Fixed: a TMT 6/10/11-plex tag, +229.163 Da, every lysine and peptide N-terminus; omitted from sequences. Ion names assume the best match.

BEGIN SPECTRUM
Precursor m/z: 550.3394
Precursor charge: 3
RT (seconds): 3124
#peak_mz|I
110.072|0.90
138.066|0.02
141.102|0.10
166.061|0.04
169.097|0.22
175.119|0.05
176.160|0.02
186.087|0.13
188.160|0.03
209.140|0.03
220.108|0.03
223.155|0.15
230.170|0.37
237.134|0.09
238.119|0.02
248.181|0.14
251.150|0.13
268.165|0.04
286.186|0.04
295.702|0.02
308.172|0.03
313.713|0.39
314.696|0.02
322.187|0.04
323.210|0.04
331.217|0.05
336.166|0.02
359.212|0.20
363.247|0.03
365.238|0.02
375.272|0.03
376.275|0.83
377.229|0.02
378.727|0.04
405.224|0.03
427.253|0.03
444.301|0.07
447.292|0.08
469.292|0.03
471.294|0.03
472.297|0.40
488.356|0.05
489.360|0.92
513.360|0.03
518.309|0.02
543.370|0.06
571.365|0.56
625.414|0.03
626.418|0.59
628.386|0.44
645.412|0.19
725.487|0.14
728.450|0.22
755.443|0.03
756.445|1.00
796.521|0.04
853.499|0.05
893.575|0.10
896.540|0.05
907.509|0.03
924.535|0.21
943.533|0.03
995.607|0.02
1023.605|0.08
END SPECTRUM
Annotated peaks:
ion	m/z
imm H	110.072
internal PA-CO	141.102
internal PA	169.097
internal GQ	186.087
internal VH-CO	209.140
internal HL-CO	223.155
whole tag	230.170
internal VH	237.134
internal HL	251.150
internal PAV	268.165
internal AVH	308.172
y3²⁺	313.713
a1	331.217
b1	359.212
y4²⁺	363.247
y1	376.275
internal PAVH	405.224
a2	444.301
y6²⁺	447.292
b2	472.297
y2	489.360
internal PAVHL	518.309
a3	543.370
b3	571.365
y3	626.418
b4	628.386
y4	725.487
a5	728.450
b5	756.445
y5	796.521
b6	853.499
y6	893.575
a7	896.540
b7-NH3	907.509
b7	924.535
a8	995.607
b8	1023.605
Leading candidate: ELVGQPAVHLK (high, 99%)
Formula: C70[13C]8H131N17[15N]2O19; Theoretical neutral mass: 1648.0078 Da; Precursor mass error: -6.9 ppm; Backbone bonds with an ion: 10 of 10; Organism: Equus caballus

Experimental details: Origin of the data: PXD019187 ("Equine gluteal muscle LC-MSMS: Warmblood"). Sample organism: Equus caballus. The sample: strain: Warmblood; material: gluteus medius muscle; mixed groups: myofibrillar myopathy and control horses in one TMT10 set; extract: RIPA buffer protein extract, tryptic peptides. The digestion used trypsin. Run on Q Exactive HF.